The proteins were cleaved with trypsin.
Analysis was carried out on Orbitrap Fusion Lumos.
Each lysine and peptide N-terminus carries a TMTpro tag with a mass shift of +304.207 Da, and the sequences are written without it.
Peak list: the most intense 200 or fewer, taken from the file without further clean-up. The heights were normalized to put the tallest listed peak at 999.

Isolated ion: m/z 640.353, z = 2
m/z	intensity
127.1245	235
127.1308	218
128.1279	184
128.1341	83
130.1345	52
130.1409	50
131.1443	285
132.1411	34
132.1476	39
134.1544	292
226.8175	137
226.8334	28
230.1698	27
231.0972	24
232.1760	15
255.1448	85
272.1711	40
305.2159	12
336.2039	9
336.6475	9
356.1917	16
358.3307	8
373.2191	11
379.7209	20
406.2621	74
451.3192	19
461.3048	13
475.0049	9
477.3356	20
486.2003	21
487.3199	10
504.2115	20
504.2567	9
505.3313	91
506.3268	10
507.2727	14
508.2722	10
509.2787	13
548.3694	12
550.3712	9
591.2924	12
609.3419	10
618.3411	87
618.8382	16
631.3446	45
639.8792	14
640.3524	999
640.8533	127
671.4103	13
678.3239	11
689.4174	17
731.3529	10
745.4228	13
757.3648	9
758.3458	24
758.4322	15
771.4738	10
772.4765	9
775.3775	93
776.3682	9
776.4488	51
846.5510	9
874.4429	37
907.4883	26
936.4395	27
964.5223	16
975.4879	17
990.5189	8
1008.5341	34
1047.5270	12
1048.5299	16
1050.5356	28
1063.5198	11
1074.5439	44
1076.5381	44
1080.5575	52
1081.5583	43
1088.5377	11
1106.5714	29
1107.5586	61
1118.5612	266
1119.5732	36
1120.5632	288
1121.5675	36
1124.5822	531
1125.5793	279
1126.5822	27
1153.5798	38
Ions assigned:
y(2): 272.1711
y(3): 373.2191
y(4): 504.2567
y(5): 591.2924
y(6): 678.3239
y(7): 775.3775
y(8): 874.4429
b(1): 406.2621
b(2): 505.3313
b(4): 689.4174
b(5): 776.4488
b(6): 907.4883
b(7): 1008.5341
y(2)-NH3: 255.1448
y(3)-NH3: 356.1917
y(7)-H2O: 757.3648
y(7)-NH3: 758.3458
b(2)-H2O: 487.3199
b(4)-H2O: 671.4103
b(5)-H2O: 758.4322
b(7)-H2O: 990.5189
a(2): 477.3356
p-H2O(2+): 631.3446
p(2+): 640.3524
int(PSSMT): 504.2115
whole tag: 305.2159
reporter: 127.1245
reporter: 127.1308
reporter: 128.1279
reporter: 128.1341
reporter: 130.1345
reporter: 130.1409
reporter: 131.1443
reporter: 132.1411
reporter: 132.1476
reporter: 134.1544
p(2+) M+1: 640.8533
Proposed sequence: TVPSSMTPR
Match probability: 0.99
Explained intensity: 57%
Residues the ladder does not order: P8-R9